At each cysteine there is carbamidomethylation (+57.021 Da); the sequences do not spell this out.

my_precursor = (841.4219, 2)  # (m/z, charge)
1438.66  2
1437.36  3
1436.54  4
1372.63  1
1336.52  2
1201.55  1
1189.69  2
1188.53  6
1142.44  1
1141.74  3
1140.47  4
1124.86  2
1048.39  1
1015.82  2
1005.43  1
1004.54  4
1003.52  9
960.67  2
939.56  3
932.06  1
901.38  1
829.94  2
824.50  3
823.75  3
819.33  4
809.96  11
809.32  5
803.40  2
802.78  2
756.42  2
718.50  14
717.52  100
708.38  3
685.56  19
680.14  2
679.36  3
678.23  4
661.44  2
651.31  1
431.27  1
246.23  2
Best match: TFPPVHPLDVM(+15.99)ADAR [99%]
PTMs: oxidation on M11; Formula: C75H116N20O22S; Calculated mass: 1680.8294 Da; Precursor mass error: -0.1 ppm; Share of listed intensity explained: 54%; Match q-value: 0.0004; Organism: Homo sapiens; Observed mass: 1680.829 Da; Order not fixed by the main ion series: T1-F2, P4-V5, P7-D9, V10-D13, A14-R15
Peak annotations: 678.23: y6 | 1003.52: y9 | 1140.47: y10 | 1336.52: y12 | 717.52: y13²⁺ | 1436.54: b13 | 708.38: y13-H2O²⁺ | 1437.36: b13+i

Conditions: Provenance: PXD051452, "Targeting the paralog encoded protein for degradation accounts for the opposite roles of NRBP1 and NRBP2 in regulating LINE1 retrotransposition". Species of origin: Homo sapiens. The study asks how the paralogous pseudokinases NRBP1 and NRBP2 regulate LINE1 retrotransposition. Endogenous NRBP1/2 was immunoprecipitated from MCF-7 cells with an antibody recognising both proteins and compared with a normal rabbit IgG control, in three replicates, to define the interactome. Proteins were proteolysed with trypsin. MS2 resolution: low (0.5 m/z tolerance).